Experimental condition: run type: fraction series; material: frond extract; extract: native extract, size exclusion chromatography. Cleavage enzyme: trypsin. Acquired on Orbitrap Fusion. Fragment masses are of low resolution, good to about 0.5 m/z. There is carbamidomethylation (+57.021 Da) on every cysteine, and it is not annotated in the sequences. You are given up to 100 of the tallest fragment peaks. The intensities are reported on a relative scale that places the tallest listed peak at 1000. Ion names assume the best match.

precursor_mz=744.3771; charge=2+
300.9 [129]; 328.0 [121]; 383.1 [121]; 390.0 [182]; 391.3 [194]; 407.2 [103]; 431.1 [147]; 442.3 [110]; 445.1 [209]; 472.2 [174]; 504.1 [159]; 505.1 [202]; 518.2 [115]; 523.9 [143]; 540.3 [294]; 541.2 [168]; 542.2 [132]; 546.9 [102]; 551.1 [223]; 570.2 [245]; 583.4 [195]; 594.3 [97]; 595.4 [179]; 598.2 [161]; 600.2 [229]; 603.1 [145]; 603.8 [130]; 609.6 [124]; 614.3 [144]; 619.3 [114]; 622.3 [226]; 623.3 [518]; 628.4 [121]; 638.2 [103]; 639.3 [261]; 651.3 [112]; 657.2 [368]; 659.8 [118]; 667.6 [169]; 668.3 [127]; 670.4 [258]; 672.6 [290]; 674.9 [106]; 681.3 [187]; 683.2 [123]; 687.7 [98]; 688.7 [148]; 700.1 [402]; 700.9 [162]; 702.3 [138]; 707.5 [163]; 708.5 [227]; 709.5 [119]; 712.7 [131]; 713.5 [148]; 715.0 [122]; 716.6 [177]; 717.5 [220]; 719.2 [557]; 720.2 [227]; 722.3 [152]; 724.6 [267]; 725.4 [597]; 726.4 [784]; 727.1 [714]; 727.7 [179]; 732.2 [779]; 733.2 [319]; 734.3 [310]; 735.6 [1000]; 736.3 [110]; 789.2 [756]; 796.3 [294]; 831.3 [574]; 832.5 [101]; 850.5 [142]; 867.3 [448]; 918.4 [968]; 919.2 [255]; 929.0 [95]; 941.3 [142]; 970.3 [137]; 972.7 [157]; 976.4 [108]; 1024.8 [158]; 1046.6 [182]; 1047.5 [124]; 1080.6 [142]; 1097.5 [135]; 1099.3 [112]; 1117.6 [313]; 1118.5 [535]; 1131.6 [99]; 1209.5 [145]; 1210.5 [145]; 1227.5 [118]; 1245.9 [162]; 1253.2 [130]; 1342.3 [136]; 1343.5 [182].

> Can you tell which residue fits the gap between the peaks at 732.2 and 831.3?
Measured gap 99.1 versus residue mass 99.1: a match to valine (V).

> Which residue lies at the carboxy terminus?
Arginine [R].

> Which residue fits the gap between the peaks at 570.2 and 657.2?
The gap equals 87.0 and corresponds to serine (S), which has a residue mass of 87.0.

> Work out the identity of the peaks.
y4 at 504.1 | y6 at 732.2 | y7 at 831.3 | y8 at 918.4 | y9++ at 523.9 | y10 at 1117.6 | y11++ at 623.3 | y12++ at 687.7 | b5 at 570.2 | b6 at 657.2 | b10 at 1097.5 | y5-H2O at 600.2 | y11-H2O at 1227.5 | b11-NH3 at 1209.5 | p-H2O++ at 735.6 | y6 isotope at 733.2 | y7 isotope at 832.5

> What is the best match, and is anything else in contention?
IEQAQSVNNIESR, 0.99

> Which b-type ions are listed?
b5, b6 and b10.